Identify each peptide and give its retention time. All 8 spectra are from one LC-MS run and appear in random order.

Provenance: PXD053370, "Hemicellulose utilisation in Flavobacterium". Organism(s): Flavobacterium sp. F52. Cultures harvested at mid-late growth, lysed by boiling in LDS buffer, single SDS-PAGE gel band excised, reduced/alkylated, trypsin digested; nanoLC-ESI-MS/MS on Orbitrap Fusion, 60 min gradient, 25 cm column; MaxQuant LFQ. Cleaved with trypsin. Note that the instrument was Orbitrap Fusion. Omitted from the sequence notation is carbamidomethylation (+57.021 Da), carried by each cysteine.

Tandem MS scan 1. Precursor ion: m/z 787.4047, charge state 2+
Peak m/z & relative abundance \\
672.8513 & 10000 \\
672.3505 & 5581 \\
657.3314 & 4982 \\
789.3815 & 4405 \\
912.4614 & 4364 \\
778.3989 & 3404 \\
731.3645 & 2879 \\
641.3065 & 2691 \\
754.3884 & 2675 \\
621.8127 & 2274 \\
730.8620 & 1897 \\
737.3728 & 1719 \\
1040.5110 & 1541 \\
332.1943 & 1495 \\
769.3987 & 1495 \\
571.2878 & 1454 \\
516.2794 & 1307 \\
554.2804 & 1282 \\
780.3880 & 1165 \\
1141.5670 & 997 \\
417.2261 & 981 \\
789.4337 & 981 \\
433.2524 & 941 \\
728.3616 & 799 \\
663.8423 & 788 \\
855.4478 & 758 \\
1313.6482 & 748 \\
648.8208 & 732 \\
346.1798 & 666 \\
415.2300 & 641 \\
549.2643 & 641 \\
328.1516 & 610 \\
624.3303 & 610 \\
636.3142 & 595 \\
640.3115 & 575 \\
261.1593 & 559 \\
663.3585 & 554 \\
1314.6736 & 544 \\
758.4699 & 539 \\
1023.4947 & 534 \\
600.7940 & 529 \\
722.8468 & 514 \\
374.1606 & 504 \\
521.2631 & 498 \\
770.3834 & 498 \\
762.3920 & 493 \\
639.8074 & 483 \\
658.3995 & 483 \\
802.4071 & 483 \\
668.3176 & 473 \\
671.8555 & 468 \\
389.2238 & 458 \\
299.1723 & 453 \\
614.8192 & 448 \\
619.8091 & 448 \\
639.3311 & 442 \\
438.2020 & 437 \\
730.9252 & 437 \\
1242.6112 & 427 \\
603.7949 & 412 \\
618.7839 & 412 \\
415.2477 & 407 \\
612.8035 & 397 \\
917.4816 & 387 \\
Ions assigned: 346.1798 = y3 +NGR | 417.2261 = y4 +A | 554.2804 = y5 +H | 641.3065 = y6 +S | 754.3884 = y7 +L | 855.4478 = y8 +T | 912.4614 = y9 +G | 1040.5110 = y10 +Q | 1141.5670 = y11 +T | 571.2878 = y11^2+ | 1242.6112 = y12 +T | 621.8127 = y12^2+ | 1313.6482 = y13 +A | 657.3314 = y13^2+ | 730.8620 = y14^2+ +F | 261.1593 = b2 +IF | 332.1943 = b3 +A | 433.2524 = b4 +T | 614.8192 = b12^2+ | 737.3728 = y7-17 | 1023.4947 = y10-17 | 612.8035 = y12-18^2+ | 648.8208 = y13-17^2+ | 415.2300 = b4-18 | 516.2794 = b5-18 | 802.4071 = b8-18 | 778.3989 = prec-18^2+ | 731.3645 = y14^2+ isotope
Best candidate: IFATTQGTLSHANGR (99%)
Eluted at 17.8 min

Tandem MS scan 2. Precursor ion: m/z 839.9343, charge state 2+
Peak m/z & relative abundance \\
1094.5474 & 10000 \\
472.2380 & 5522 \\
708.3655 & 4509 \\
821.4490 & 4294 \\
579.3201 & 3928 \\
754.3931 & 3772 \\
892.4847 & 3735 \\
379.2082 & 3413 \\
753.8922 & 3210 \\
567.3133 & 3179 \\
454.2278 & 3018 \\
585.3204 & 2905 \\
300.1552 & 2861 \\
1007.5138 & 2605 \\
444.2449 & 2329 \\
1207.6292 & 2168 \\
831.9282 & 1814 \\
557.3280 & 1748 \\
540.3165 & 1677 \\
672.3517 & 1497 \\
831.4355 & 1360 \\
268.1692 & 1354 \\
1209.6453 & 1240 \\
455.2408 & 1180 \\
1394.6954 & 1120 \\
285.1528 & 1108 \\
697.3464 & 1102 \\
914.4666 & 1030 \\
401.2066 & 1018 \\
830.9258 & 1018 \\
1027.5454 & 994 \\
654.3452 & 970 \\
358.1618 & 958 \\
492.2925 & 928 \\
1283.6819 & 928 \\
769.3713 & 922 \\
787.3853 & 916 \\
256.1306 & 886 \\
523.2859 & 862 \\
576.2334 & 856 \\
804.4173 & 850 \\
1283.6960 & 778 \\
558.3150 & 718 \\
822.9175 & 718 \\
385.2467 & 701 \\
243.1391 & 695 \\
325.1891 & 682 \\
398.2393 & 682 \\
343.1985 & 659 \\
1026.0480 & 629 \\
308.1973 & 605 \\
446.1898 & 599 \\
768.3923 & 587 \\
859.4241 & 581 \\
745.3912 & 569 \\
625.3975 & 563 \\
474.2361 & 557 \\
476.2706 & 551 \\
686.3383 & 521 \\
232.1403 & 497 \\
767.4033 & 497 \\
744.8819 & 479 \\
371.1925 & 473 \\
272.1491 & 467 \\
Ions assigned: 232.1403 = y2 +GR | 379.2082 = y3 +F | 492.2925 = y4 +I | 579.3201 = y5 +S | 708.3655 = y6 +E | 821.4490 = y7 +L | 892.4847 = y8 +A | 1007.5138 = y9 +D | 1094.5474 = y10 +S | 1207.6292 = y11 +I | 697.3464 = y13^2+ +GE | 753.8922 = y14^2+ +L | 804.4173 = y15^2+ +T | 343.1985 = b4 | 472.2380 = b5 +E | 585.3204 = b6 +I | 672.3517 = b7 +S | 787.3853 = b8 +D | 744.8819 = y14-18^2+ | 268.1692 = b3-18 | 325.1891 = b4-18 | 454.2278 = b5-18 | 567.3133 = b6-18 | 654.3452 = b7-18 | 769.3713 = b8-18 | 444.2449 = a5 | 557.3280 = a6 | 830.9258 = prec-18^2+ | 300.1552 = internal LGE | 754.3931 = y14^2+ isotope
Best candidate: ATLGEISDALESIFGR (99%)
Probably mixed in: GNLIAAILFYENTLK (2+, m/z 840.47): 285.1528 = b3 | 398.2393 = b4 | 540.3165 = b6 | 1027.5454 = y8
Eluted at 46.9 min

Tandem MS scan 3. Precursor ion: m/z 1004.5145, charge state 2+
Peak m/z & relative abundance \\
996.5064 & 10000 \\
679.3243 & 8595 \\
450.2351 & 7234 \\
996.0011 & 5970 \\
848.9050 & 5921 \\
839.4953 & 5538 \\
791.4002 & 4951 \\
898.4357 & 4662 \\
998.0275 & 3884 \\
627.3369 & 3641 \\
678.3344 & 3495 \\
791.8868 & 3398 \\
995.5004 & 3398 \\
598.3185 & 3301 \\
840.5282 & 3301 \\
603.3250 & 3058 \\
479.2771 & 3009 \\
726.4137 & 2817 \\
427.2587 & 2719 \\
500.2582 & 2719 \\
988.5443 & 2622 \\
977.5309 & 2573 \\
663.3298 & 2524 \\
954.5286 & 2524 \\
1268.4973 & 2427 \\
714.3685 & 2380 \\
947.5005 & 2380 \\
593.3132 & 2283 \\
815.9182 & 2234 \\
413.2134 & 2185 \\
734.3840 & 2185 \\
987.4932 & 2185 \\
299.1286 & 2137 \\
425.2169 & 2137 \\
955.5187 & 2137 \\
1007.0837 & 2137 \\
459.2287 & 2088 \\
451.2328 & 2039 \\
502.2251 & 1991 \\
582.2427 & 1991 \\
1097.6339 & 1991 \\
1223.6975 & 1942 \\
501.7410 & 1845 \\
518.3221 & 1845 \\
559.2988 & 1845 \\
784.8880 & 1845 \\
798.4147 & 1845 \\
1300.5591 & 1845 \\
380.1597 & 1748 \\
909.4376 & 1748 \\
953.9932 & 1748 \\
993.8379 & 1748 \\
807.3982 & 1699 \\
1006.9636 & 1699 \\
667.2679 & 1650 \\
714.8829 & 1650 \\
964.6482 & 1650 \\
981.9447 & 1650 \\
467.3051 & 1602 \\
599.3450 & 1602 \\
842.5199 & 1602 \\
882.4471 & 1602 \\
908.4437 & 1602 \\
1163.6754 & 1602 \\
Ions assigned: 450.2351 = y4 | 678.3344 = y6 +PM | 791.4002 = y14^2+ | 848.9050 = y15^2+ +D | 898.4357 = y16^2+ +V | 427.2587 = b4 | 598.3185 = b6 +GN | 726.4137 = b7 +K | 839.4953 = b8 +I | 954.5286 = b9 +D | 714.3685 = b13^2+ | 593.3132 = b11-17^2+ | 995.5004 = prec-18^2+ | 996.0011 = prec-17^2+ | 996.5064 = prec-17^2+ isotope
Best candidate: LVVDGNKIDFTQPMAMTK (99%)
Eluted at 36.3 min

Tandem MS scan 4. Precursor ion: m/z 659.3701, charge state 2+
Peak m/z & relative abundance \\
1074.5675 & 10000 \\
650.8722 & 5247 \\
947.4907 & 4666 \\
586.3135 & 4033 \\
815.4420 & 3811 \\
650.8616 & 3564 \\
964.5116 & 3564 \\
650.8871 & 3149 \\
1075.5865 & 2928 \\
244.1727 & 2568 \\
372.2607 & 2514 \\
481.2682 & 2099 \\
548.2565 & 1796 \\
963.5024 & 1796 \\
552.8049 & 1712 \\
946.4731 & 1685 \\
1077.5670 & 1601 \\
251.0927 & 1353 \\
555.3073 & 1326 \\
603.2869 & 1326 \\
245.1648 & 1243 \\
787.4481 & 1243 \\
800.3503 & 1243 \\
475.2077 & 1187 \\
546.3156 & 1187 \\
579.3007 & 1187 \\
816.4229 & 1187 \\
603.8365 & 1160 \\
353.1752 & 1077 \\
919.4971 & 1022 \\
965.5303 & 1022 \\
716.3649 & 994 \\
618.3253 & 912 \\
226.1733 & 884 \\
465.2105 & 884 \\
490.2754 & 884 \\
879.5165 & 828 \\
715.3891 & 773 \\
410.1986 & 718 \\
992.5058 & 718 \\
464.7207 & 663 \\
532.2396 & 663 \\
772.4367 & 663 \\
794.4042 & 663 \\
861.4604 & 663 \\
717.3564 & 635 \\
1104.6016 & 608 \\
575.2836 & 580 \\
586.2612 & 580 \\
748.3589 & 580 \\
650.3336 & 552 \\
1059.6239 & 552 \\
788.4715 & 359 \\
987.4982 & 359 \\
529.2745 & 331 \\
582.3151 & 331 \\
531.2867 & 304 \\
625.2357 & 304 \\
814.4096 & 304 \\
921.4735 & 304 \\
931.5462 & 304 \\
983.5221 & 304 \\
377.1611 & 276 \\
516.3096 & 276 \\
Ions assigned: 372.2607 = y3 +KPK | 1104.6016 = y9 | 552.8049 = y9^2+ | 603.2869 = b5 | 716.3649 = b6 +I | 815.4420 = b7 +V | 946.4731 = b8 +M | 1074.5675 = b9 +K | 586.3135 = b10^2+ +P | 586.2612 = b5-17 | 529.2745 = b9-17^2+
Best candidate: GRPYEIVMKPK (99%)
Eluted at 17.1 min

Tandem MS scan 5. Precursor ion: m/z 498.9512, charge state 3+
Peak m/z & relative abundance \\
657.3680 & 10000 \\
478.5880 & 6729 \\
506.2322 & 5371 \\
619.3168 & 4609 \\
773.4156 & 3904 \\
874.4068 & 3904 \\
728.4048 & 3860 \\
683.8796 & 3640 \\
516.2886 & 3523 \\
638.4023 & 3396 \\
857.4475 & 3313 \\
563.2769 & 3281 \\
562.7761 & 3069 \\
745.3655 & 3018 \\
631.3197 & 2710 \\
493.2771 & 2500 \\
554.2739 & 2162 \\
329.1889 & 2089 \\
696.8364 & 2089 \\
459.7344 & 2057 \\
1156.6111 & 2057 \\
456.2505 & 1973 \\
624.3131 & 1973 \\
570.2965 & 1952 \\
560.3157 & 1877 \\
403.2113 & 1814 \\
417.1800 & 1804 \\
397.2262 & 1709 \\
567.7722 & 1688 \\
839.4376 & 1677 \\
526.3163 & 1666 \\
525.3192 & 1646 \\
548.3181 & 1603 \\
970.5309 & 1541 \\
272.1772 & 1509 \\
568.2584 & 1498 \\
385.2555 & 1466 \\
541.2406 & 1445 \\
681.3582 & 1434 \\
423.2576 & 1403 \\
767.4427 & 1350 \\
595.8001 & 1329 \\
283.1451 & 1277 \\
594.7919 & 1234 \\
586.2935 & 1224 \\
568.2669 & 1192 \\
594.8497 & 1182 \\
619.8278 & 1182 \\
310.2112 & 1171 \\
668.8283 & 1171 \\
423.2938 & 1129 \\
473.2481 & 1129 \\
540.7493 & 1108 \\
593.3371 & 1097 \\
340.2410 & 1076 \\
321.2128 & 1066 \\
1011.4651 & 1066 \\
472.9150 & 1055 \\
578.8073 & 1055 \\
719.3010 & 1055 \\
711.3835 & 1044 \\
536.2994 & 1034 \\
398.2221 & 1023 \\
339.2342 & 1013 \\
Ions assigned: 423.2576 = y3 +LYK | 560.3157 = y4 +H | 657.3680 = y5 +P | 329.1889 = y5^2+ | 728.4048 = y6 +A | 857.4475 = y7 +E | 970.5309 = y8 +I | 1156.6111 = y9 +W | 578.8073 = y9^2+ | 683.8796 = y11^2+ +PI | 456.2505 = y11^3+ | 339.2342 = b3 +KPI | 525.3192 = b4 +W | 638.4023 = b5 +I | 767.4427 = b6 +E | 593.3371 = b10^2+ | 711.3835 = y6-17 | 839.4376 = y7-18 | 570.2965 = y9-17^2+ | 493.2771 = prec-17^3+
Best candidate: KPIWIEAPHLYK (99%)
Probably mixed in: M[+15.9949]LILHENDLMPR (3+, m/z 499.92): 403.2113 = y3 | 631.3197 = y5 | 745.3655 = y6 | 874.4068 = y7 | 1011.4651 = y8
Eluted at 29.0 min

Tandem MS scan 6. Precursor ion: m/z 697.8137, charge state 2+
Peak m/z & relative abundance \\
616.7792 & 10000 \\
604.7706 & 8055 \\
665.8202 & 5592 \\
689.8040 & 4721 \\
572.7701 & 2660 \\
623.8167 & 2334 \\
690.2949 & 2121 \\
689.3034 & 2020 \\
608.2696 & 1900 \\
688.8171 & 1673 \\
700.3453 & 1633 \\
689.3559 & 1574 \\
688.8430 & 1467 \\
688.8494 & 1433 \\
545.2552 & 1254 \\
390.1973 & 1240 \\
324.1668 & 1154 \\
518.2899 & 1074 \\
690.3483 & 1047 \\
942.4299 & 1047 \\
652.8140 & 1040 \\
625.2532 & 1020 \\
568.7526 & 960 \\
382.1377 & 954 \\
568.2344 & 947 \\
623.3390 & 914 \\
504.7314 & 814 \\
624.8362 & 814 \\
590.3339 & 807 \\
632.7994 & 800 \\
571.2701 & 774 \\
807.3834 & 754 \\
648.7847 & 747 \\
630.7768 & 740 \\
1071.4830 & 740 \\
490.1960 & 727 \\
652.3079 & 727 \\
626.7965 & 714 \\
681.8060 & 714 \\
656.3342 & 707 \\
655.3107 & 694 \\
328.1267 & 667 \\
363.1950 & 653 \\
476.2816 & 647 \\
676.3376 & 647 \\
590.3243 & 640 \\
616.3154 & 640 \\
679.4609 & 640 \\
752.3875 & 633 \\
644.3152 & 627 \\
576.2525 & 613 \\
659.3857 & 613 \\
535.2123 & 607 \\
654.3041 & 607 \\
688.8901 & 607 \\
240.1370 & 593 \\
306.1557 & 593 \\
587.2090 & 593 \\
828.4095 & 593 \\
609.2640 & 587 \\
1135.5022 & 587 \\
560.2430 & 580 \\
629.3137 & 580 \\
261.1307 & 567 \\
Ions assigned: 363.1950 = y3 +TSR | 476.2816 = y4 +L | 623.3390 = y5 +F | 942.4299 = y8 +DGM[+15.9949] | 1071.4830 = y9 +E | 604.7706 = y10^2+ +H | 654.3041 = y11^2+ +V | 324.1668 = b3 +SVH | 568.2344 = b5 +ED | 625.2532 = b6 +G | 752.3875 = y6-18 | 572.7701 = y10-64^2+ | 306.1557 = b3-18 | 665.8202 = prec-64^2+ | 688.8171 = prec-18^2+ | 689.3034 = prec-17^2+ | 382.1377 = internal HED
Best candidate: SVHEDGM[+15.9949]FLTSR (90%)
Eluted at 18.1 min

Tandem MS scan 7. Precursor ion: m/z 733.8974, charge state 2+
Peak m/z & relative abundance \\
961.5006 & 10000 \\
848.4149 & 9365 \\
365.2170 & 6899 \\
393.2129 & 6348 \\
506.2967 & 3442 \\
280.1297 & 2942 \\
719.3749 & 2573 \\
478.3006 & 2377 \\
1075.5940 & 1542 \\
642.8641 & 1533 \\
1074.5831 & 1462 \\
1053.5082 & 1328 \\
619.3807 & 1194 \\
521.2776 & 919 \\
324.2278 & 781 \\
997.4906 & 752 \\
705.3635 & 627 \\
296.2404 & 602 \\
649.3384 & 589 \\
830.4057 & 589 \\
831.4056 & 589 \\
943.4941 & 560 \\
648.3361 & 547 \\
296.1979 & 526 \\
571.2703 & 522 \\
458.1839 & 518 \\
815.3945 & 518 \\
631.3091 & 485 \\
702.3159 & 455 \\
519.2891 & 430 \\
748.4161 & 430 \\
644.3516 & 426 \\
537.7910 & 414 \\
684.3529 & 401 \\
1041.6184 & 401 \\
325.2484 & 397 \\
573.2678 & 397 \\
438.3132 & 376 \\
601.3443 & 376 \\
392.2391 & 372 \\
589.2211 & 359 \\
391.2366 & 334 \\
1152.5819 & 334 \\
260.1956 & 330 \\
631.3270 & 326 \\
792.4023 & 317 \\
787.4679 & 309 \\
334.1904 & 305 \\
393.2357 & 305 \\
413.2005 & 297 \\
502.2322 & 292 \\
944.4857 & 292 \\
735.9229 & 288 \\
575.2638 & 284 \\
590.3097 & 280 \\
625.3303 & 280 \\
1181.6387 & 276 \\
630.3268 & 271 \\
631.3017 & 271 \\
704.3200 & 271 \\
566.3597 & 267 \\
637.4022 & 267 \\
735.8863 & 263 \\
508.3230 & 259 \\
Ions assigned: 260.1956 = y2 +LK | 391.2366 = y3 +M | 648.3361 = y5 +QE | 719.3749 = y6 +A | 848.4149 = y7 +E | 961.5006 = y8 +I | 1074.5831 = y9 +I | 537.7910 = y9^2+ | 642.8641 = y11^2+ +PI | 280.1297 = b3 +[-17.0265]-QAP | 393.2129 = b4 +I | 506.2967 = b5 +I | 619.3807 = b6 +I | 748.4161 = b7 +E | 630.3268 = y5-18 | 631.3091 = y5-17 | 830.4057 = y7-18 | 943.4941 = y8-18 | 365.2170 = a4 | 478.3006 = a5 | 324.2278 = internal PII | 458.1839 = internal EAQE | 502.2322 = internal QEML | 831.4056 = y7-18 isotope | 1075.5940 = y9 isotope
Best candidate: [-17.0265]-QAPIIIEAQEMLK (99%)
Probably mixed in: ISLVGFGSWSVSAR (2+, m/z 733.39): 519.2891 = y5 | 705.3635 = y6 | 792.4023 = y7 | 1053.5082 = y10 | 1152.5819 = y11
Eluted at 46.6 min

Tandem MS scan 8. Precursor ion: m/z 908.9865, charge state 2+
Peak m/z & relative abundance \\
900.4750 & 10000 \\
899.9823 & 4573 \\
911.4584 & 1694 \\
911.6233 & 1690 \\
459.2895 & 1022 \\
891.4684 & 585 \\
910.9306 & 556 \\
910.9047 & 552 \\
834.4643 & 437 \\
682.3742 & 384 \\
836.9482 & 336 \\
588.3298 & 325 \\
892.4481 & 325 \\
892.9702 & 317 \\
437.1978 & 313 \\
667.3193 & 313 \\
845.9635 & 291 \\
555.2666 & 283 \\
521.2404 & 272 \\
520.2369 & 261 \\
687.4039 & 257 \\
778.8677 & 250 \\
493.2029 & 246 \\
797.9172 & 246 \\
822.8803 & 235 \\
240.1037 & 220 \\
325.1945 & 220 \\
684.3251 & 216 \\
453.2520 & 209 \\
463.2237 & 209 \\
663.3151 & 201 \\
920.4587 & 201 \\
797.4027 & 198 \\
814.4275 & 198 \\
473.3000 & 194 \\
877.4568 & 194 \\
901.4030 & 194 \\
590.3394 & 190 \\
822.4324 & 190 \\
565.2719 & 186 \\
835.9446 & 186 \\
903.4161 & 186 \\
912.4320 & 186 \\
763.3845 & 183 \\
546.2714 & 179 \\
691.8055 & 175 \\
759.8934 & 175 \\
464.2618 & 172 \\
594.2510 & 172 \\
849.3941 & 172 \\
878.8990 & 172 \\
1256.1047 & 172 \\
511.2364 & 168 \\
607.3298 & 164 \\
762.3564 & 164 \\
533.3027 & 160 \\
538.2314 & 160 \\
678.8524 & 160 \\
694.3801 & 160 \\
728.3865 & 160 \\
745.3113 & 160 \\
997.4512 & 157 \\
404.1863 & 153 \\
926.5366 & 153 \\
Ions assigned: 459.2895 = y4 | 588.3298 = y5 +E | 687.4039 = y6 +V | 834.4643 = y7 +F | 682.3742 = y12^2+ | 555.2666 = b5 | 684.3251 = b6 +E | 797.4027 = b7 +I | 835.9446 = b15^2+ | 437.1978 = b4-17 | 899.9823 = prec-18^2+ | 900.4750 = prec-17^2+
Best candidate: QPVETEISVFVEPSKK (99%)
Eluted at 32.6 min